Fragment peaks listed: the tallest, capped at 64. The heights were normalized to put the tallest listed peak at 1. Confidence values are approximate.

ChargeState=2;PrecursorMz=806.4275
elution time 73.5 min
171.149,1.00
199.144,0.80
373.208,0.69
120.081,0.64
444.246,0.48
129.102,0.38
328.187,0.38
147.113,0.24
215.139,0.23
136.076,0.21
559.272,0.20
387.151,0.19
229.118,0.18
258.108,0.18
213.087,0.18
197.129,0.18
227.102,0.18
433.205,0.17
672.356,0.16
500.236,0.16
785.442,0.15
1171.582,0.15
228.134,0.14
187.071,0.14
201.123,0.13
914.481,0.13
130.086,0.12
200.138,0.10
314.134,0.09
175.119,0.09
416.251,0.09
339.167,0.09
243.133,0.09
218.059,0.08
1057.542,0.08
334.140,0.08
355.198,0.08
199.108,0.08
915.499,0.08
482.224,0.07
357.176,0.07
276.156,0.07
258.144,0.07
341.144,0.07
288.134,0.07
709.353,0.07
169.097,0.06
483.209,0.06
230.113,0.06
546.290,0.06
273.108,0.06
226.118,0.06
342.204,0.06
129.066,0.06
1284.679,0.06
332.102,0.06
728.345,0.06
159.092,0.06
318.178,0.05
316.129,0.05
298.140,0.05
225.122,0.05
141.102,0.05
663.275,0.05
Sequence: VVEINE[Methyl]ELLDAPEK (90%)
PTMs: methylation on E6; Molecular formula: C71H118N16O26; Error: +0.1 ppm; Cleavages seen: 12 of 13; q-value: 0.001; Organism: Treponema denticola; Observed mass: 1610.840 Da; Order not fixed by the main ion series: none
Peak annotations:
y1-H2O: 129.10
y1-NH3: 130.09
int AP-CO: 141.10
y1: 147.11
int AP: 169.10
a2: 171.15
int DA: 187.07
int PE-CO: 199.11
b2: 199.14
int IN-CO: 200.14
int VE-CO: 201.12
int EI-CO: 215.14
int EI-H2O: 225.12
int PE: 227.10
int IN: 228.13
int VE: 229.12
int NE[Methyl]-CO: 230.11
int EI: 243.13
int NE[Methyl]: 258.11
y2-H2O: 258.14
int E[Methyl]E: 273.11
y2: 276.16
int APE: 298.14
b3: 328.19
int EIN-H2O: 339.17
int VEI: 342.20
y3-H2O: 355.20
int EIN: 357.18
y3: 373.21
int NE[Methyl]E: 387.15
y4: 444.25
int EINE[Methyl]: 500.24
y5: 559.27
y6: 672.36
y7: 785.44
y8: 914.48
y9: 1057.54
y10: 1171.58
y11: 1284.68

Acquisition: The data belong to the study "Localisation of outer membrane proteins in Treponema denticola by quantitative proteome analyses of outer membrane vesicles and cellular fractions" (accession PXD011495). The origin of the sample is Treponema denticola ATCC 35405. Sample details: strain: ATCC 35405. Digestion protease: trypsin. MS/MS acquired on Q Exactive.